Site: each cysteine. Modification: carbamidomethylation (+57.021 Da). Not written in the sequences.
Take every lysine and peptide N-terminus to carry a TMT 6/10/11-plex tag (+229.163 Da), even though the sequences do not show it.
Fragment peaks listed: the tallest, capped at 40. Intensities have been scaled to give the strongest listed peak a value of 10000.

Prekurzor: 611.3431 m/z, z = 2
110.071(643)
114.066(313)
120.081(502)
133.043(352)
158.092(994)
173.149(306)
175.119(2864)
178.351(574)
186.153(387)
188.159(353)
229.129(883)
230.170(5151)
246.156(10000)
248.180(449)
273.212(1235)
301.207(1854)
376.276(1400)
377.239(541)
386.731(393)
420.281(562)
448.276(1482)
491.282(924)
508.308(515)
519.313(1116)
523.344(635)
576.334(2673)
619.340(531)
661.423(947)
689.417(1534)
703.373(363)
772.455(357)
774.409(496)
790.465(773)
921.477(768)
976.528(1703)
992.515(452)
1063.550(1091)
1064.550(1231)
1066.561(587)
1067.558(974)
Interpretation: AFAGLTADAR, firm, 99%
Modified residues: only the fixed ones | Precursor mass error: +0.0 ppm | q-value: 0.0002
Fragment ions:
- y(1), 175.12
- y(2), 246.16
- y(7), 703.37
- y(8), 774.41
- y(9), 921.48
- b(1), 301.21
- b(2), 448.28
- b(3), 519.31
- b(4), 576.33
- b(5), 689.42
- b(6), 790.47
- b(8), 976.53
- y(1)-NH3, 158.09
- y(2)-NH3, 229.13
- b(6)-H2O, 772.46
- a(1), 273.21
- a(2), 420.28
- a(5), 661.42
- Imm-F, 120.08
- whole tag, 230.17

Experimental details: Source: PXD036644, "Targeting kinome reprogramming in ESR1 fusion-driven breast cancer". Species in the dataset: Homo sapiens and Mus musculus. Proteolytic enzyme: trypsin. The spectra come from LTQ Orbitrap, and fragmentation was by HCD.